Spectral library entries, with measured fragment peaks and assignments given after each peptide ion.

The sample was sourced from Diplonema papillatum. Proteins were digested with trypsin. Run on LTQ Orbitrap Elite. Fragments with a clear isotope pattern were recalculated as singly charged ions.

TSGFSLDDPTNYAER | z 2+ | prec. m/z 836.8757
- 120.081(65) "imm F"
- 131.812(34)
- 134.467(31)
- 137.820(32)
- 141.930(36)
- 149.477(34)
- 161.092(42) "a2"
- 175.120(95) "y1"
- 177.105(60)
- 183.150(68)
- 189.088(123) "b2"
- 194.726(44)
- 197.130(141)
- 211.145(38)
- 228.099(130) "b3-18"
- 246.110(202) "b3"
- 247.109(35) "b3 isotope"
- 292.131(93) "int SGF"
- 304.165(36) "y2"
- 365.185(373) "a4"
- 369.371(37)
- 375.204(118) "y3"
- 379.163(41) "int TNY"
- 393.181(122) "b4"
- 410.207(84)
- 460.171(45)
- 462.200(83) "b5-18"
- 469.760(36)
- 480.213(151) "b5"
- 529.516(36)
- 538.268(135) "y4"
- 557.278(47)
- 565.306(74) "a6"
- 575.288(79) "b6-18"
- 593.302(78) "b6"
- 640.796(41) "y11^2"
- 652.312(80) "y5"
- 690.309(37) "b7-18"
- 698.955(40)
- 708.338(106)
- 714.333(97) "y12^2"
- 726.850(52)
- 733.851(73)
- 742.838(142) "y13^2"
- 753.358(67) "y6"
- 779.423(119)
- 803.396(187)
- 805.897(96)
- 818.881(81)
- 823.346(195) "b8"
- 850.412(929) "y7"
- 940.987(93)
- 965.442(579) "y8"
- 1049.021(149)
- 1060.607(54)
- 1080.468(999) "y9"
- 1081.486(80) "y9 isotope"
- 1099.539(291)
- 1101.040(43)
- 1193.552(449) "y10"
- 1194.570(91) "y10 isotope"
- 1201.634(147)
- 1201.658(74)
- 1205.127(60)
- 1280.590(814) "y11"
- 1427.682(90)
- 1484.687(144) "y13"
- 1654.746(295)
- 1967.988(329)
- 2199.044(480)
- 2311.173(315)
Confidence: 0.99